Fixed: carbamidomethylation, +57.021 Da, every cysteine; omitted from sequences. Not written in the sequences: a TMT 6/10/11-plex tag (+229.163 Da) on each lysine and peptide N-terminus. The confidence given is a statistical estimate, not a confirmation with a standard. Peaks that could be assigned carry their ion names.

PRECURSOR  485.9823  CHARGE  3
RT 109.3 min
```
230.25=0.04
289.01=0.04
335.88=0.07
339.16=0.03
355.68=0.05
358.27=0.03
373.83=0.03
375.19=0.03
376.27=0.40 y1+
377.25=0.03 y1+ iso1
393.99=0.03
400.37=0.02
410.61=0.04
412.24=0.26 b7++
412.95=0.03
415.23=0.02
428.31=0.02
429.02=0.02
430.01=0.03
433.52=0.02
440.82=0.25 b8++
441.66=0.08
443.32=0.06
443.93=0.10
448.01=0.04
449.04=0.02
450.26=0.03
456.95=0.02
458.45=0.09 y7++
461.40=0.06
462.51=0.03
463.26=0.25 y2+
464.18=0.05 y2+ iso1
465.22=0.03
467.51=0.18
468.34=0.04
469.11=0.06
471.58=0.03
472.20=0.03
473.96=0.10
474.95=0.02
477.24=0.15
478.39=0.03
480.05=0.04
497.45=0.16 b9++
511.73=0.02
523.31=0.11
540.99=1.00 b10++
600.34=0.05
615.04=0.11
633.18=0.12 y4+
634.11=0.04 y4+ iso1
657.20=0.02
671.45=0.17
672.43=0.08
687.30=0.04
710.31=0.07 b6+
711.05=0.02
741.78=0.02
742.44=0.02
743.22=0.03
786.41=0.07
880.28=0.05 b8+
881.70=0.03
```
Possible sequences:
1. GPGVGLLGISK (confidence 99%)
Formula: C61[13C]8H120N14[15N]2O17
Precursor error: +1.7 ppm
Matched intensity: 52%
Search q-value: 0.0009
Measured neutral mass: 1454.925 Da
Residues whose order the peaks leave open: G1-V4, G5-L6

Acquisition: In terms of species, the sample is from Homo sapiens. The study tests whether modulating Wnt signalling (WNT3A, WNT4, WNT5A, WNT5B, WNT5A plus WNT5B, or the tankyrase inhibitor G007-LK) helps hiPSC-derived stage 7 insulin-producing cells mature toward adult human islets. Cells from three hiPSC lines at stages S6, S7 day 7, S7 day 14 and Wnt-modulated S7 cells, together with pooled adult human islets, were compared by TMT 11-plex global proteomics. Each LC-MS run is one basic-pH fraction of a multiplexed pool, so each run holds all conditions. Conditions of this sample: run type: fraction series; material: hiPSC-derived pancreatic endocrine cells and adult pancreatic islets (mixed in TMT pool); extract: basic pH reversed-phase peptide fraction. Proteolysis was carried out with trypsin. Run on Orbitrap Fusion, fragmented with CID. Low-resolution MS/MS; allow 0.5 m/z on fragment masses.